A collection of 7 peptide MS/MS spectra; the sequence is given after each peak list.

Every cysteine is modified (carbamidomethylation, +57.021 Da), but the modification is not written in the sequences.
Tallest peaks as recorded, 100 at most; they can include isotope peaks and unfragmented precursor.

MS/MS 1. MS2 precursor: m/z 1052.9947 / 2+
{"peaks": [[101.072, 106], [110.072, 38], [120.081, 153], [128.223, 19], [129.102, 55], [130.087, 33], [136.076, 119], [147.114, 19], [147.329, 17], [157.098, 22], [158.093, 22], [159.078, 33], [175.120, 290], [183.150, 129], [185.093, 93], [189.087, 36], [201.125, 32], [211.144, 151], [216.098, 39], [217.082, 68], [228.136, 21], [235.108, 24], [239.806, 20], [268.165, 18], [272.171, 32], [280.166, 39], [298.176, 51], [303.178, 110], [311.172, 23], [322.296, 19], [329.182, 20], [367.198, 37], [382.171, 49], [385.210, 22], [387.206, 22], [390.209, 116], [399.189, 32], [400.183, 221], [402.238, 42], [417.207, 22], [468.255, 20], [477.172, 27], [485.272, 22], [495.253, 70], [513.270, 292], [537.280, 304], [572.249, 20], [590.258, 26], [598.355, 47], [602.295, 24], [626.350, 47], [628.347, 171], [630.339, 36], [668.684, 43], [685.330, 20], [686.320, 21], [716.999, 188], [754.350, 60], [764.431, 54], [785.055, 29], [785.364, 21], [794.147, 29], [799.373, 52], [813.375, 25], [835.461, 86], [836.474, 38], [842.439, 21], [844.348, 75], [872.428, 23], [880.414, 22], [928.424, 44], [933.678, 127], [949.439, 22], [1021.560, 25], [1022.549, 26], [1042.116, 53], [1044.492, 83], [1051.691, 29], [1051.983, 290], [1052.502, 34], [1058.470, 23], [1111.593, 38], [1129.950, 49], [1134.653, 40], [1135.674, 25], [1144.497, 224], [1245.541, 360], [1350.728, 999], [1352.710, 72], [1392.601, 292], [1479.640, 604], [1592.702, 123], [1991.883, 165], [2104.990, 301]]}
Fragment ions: 101.072 immonium Q, 120.081 immonium F, 157.098 PS-CO internal, 158.093 y1-NH3, 175.120 y1, 183.150 a2, 185.093 PS internal, 189.087 TS internal, 201.125 LS internal, 211.144 b2, 216.098 SQ internal, 217.082 SE internal, 235.108 SF internal, 280.166 b3-H2O, 298.176 b3, 303.178 y2, 311.172 SQL-H2O internal, 329.182 SQL internal, 367.198 b4-H2O, 385.210 b4, 390.209 y3, 400.183 PSSQ internal, 485.272 a5, 495.253 b5-H2O, 513.270 b5, 537.280 y4, 598.355 a6, 626.350 b6, 799.373 y6, 842.439 b8-H2O, 928.424 y7, 1044.492 precursor-NH3++, 1144.497 y9, 1245.541 y10, 1392.601 y11, 1479.640 y12, 1592.702 y13, 1991.883 y17, 2104.990 precursor
Peptide call: LPSSQLSFTSEEFDFSQR [very high, 99%]

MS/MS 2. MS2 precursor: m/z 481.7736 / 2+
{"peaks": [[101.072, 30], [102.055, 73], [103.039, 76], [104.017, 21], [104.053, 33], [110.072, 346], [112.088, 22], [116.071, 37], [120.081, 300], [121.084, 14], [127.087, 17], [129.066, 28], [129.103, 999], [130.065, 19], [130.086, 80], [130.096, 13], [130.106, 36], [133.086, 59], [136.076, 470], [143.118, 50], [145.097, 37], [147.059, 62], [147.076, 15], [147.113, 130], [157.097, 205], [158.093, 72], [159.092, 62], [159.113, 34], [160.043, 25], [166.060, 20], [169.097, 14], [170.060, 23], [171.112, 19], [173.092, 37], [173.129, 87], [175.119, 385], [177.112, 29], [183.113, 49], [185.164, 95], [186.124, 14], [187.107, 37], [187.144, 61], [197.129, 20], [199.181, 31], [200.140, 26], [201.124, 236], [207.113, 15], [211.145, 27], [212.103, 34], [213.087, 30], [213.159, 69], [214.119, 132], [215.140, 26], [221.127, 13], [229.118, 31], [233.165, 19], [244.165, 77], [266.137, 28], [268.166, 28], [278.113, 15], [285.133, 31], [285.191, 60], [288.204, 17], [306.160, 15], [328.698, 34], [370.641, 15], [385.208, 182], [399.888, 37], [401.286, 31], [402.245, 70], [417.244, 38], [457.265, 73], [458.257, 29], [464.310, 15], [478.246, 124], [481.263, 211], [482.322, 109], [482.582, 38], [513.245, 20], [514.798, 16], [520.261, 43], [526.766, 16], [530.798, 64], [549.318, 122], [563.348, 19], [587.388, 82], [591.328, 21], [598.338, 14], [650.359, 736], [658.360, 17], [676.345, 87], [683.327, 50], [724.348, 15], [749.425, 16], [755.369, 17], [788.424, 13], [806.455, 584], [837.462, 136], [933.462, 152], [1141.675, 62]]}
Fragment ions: 112.088 immonium R-NH3, 120.081 immonium F, 121.084 immonium F isotope, 129.103 a2, 157.097 b2, 158.093 y1-NH3, 173.129 VT-CO internal, 175.119 y1, 183.113 VT-H2O internal, 186.124 a3, 201.124 VT internal, 214.119 b3, 288.204 y2, 402.245 y3, 549.318 y4, 650.359 y5, 749.425 y6, 788.424 b8, 806.455 y7
Peptide call: GVGVTFNLR [very high, 99%]

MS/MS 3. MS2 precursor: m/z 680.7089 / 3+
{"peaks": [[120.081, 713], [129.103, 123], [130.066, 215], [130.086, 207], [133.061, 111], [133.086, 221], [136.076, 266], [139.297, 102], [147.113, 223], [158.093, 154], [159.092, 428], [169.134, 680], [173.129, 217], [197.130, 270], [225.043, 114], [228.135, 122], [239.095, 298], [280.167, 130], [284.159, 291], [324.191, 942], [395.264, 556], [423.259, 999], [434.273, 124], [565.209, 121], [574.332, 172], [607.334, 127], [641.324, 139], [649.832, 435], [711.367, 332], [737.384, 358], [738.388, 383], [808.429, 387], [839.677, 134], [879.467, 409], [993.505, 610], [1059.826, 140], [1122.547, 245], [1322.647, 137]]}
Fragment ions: 136.076 immonium Y, 158.093 y1-NH3, 284.159 PVS internal, 324.191 b3, 395.264 a4, 423.259 b4, 574.332 y5, 711.367 y13++, 737.384 y6, 808.429 y7, 879.467 y8, 993.505 y9, 1122.547 y10, 1322.647 y12
Peptide call: [Gln->pyro-Glu]-QVIVVPVSLENAAYAQTVR [very high, 99%]

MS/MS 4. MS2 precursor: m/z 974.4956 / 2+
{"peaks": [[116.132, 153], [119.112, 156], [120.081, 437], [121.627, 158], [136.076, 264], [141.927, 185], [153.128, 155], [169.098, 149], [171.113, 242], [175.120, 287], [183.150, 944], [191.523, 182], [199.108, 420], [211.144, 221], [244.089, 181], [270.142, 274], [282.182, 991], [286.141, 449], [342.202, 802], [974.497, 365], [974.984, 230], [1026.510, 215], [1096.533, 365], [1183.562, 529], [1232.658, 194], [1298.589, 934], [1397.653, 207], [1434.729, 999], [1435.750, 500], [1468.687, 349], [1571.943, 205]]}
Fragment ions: 120.081 immonium F, 171.113 a2, 175.120 y1, 199.108 b2, 270.142 b3, 1096.533 y9, 1183.562 y10, 1298.589 y11, 1397.653 y12, 1468.687 y13
Peptide call: TPAPLAVDSTEICAFLSR [high, 90%]

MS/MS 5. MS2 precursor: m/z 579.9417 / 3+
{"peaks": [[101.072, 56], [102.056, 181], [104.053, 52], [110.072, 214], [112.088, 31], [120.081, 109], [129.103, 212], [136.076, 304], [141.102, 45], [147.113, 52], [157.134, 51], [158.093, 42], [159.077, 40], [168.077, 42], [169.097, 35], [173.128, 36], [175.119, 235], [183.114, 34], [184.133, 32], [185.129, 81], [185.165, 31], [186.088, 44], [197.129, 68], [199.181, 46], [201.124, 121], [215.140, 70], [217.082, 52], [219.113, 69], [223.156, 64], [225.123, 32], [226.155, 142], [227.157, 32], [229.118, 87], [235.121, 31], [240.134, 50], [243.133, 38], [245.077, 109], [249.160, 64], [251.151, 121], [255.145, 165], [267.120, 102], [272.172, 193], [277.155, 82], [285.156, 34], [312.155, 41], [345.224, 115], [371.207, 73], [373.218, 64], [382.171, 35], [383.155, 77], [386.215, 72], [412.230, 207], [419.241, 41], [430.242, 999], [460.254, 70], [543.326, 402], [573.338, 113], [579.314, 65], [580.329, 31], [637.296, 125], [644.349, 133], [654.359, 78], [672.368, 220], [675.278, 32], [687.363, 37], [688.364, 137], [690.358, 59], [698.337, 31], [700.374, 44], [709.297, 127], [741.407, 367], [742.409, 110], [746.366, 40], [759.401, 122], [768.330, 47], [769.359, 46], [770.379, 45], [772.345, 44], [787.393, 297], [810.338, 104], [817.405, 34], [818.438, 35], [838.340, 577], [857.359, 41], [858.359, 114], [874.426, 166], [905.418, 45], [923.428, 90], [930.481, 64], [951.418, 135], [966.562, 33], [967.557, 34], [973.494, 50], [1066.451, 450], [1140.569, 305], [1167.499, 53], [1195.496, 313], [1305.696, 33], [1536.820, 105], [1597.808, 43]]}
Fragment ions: 102.056 immonium E, 104.053 immonium M, 112.088 immonium R-NH3, 136.076 immonium Y, 158.093 y1-NH3, 159.077 GT internal, 175.119 y1, 201.124 LD-CO internal, 215.140 EL-CO internal, 217.082 DE-CO internal, 225.123 EL-H2O internal, 229.118 LD internal, 243.133 EL internal, 245.077 DE internal, 255.145 y2-NH3, 272.172 y2, 373.218 y3, 412.230 y4-H2O, 430.242 y4, 543.326 y5, 654.359 y6-H2O, 672.368 y6, 709.297 b5, 787.393 y7, 838.340 b6, 923.428 a7, 951.418 b7, 1066.451 b8, 1167.499 a9, 1195.496 b9
Peptide call: YMREEELDEIGTPR [very high, 99%]

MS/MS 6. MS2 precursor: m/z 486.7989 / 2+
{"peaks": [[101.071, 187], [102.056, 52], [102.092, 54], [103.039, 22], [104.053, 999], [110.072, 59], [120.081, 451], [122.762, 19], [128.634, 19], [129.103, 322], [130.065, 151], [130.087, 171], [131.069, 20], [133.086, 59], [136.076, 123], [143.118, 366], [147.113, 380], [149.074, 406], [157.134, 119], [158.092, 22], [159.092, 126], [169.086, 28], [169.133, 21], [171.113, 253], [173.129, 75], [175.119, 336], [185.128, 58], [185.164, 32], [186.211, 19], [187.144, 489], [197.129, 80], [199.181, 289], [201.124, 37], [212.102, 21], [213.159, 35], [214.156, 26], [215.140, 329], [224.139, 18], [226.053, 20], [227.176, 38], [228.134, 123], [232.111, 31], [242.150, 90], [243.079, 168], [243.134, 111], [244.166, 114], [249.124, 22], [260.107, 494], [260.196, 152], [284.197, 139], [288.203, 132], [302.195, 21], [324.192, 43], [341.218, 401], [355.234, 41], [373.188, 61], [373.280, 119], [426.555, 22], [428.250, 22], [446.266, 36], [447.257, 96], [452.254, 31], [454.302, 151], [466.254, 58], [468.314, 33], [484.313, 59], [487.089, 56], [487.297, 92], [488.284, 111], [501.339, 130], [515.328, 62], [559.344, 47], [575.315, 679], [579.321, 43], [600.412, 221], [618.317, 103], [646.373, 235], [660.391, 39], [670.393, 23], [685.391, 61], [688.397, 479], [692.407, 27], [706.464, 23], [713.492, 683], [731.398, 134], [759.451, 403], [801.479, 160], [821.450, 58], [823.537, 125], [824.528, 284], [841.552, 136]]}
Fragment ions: 101.071 immonium Q, 104.053 immonium M, 129.103 y1-H2O, 130.087 y1-NH3, 147.113 y1, 232.111 a2, 243.079 b2-NH3, 260.107 b2, 260.196 y2, 341.218 QLV internal, 355.234 QLL internal, 373.188 b3, 373.280 y3, 454.302 LVQL internal, 484.313 y4-NH3, 501.339 y4, 600.412 y5, 713.492 y6, 824.528 y7-NH3, 841.552 y7
Peptide call: MQLVQLLK [very high, 99%]

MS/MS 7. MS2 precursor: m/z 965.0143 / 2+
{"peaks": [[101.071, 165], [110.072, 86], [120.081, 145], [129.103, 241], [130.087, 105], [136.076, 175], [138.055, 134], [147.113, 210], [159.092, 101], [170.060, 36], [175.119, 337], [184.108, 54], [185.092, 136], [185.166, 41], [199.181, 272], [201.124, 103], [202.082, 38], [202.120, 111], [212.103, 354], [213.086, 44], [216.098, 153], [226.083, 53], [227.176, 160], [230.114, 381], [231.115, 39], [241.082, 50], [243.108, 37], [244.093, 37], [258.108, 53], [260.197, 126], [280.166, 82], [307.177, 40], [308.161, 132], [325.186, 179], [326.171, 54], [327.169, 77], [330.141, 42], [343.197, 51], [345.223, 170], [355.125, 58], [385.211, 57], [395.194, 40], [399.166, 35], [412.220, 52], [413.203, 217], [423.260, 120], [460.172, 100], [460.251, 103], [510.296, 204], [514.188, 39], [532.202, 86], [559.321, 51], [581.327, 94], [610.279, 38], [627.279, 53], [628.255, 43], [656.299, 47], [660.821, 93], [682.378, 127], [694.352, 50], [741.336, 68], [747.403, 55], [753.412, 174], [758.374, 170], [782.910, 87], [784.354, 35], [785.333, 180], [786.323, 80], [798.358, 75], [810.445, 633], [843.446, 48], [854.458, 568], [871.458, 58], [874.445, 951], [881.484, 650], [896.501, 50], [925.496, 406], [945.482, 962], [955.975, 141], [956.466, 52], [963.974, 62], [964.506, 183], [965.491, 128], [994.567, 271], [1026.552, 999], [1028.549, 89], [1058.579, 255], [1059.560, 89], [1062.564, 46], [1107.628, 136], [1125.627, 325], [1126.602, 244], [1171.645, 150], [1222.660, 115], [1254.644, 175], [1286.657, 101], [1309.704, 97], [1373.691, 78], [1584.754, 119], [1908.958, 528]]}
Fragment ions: 101.071 immonium Q, 175.119 y1, 199.181 a2, 227.176 b2, 330.141 SQN internal, 345.223 y3, 385.211 VDAV internal, 460.251 y4, 559.321 y5, 741.336 b7-NH3, 758.374 b7, 810.445 y8-CH4SO, 871.458 b8, 874.445 y8, 881.484 y9-CH4SO, 945.482 y9, 994.567 y10-CH4SO, 1058.579 y10, 1171.645 y11, 1286.657 y12, 1309.704 y13-CH4SO, 1373.691 y13
Peptide call: IISQNSDLIAPM[Oxidation]AVDAVR [high, 90%]

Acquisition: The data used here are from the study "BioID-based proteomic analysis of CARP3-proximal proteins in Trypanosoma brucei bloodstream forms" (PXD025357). Sample: Trypanosoma brucei. Peptides were generated by digestion with trypsin. Measured on Q Exactive. These are deconvoluted peaks, so an ion of higher charge, the precursor included, can appear at its 1+ m/z.